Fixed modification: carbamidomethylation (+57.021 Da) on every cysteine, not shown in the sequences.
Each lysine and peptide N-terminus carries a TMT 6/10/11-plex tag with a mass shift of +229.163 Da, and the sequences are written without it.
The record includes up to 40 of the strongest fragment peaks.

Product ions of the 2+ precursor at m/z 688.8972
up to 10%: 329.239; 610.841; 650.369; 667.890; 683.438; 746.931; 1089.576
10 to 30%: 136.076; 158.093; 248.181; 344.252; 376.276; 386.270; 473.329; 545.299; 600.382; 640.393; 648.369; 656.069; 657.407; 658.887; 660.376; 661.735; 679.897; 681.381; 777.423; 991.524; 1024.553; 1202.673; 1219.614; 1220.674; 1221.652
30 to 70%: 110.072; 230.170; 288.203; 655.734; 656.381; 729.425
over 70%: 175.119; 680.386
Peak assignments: 680.386 = precursor-NH3^2+ | 175.119 = y1 | 230.170 = whole tag | 288.203 = y2 | 729.425 = y6 | 648.369 = b3 | 679.897 = precursor-H2O^2+ | 545.299 = b7^2+ | 386.270 = b1 | 600.382 = y5 | 991.524 = y8 | 158.093 = y1-NH3 | 1202.673 = b8
Best hit: RFDEAIQLR - 99%
Mods: only the fixed ones
Molecular formula: C58[13C]4H102N17[15N]O17
Theoretical neutral mass: 1375.7775 Da
Precursor mass error: +1.7 ppm
Cleavages seen: 5 of 8
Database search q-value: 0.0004
Protein: ATP-dependent 6-phosphofructokinase, liver type (Pfkl, P30835)
Position in protein: 366-374
Taxon: Rattus norvegicus
Precursor neutral mass: 1375.780 Da
Residues the ladder does not order: F2-D3, A5-Q7

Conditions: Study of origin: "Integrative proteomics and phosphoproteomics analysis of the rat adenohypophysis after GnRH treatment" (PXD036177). The material is from Rattus norvegicus. Sample conditions: material: adenohypophysis; multiplexed conditions: negative control and GnRH (gonadorelin) treated. Digestion of the proteins employed trypsin. The fragmentation method was HCD, and the measurements were made on Q Exactive HF.